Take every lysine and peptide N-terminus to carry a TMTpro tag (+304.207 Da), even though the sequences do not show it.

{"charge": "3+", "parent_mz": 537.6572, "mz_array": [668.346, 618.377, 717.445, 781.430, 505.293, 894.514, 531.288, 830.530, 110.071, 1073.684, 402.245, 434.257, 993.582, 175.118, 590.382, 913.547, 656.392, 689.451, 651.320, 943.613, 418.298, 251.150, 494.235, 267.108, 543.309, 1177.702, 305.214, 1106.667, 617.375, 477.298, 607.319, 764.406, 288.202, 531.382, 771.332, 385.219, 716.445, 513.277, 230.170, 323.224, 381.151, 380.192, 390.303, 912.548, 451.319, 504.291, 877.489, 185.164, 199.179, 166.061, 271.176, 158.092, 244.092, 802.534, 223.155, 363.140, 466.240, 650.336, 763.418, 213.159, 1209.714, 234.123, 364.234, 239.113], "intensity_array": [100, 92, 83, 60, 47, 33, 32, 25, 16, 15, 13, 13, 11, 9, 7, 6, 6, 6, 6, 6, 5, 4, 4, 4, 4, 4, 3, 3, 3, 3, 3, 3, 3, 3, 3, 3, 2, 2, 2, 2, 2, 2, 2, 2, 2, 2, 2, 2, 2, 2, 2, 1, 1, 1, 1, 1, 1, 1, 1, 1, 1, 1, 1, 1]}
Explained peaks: y1 +R (175.12), y2 +I (288.20), y3 +N (402.25), y4 +E (531.29), y5 +H (668.35), y6 +L (781.43), y7 +I (894.51), y8 +V (993.58), y9 +L (1106.67), y10 +A (1177.70), b1 +E (434.26), b2 +A (505.29), b3 +L (618.38), b4 +V (717.45), b5 +I (830.53), b6 +L (943.61), b8 +HE (1209.71), y1-NH3 (158.09), y2-NH3 (271.18), y3-NH3 (385.22), y4-H2O (513.28), y5-H2O (650.34), y5-NH3 (651.32), y6-H2O (763.42), y6-NH3 (764.41), y7-NH3 (877.49), a2 (477.30), a3 (590.38), a4 (689.45), a5 (802.53), internal LV-CO (185.16), internal LV (213.16), internal LH-CO (223.16), internal HE-CO (239.11), internal EN (244.09), internal LH (251.15), internal HE (267.11), internal HEN-H2O (363.14), internal ILH (364.23), internal LHE (380.19), internal HEN (381.15), internal LHEN (494.24), immonium H (110.07), whole tag (305.21)
Best hit: EALVILHENIR
Probability: 99%
Molecular formula: C66[13C]7H124N18[15N]2O20
Precursor error: +1.3 ppm
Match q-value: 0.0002
Protein match: Medium-chain acyl-CoA ligase ACSF2, mitochondrial (Acsf2, Q8VCW8)

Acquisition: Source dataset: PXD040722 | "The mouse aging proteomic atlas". The sample is from Mus musculus. Peptides were produced with trypsin as the protease. What were the spectra measured on? Orbitrap Fusion Lumos.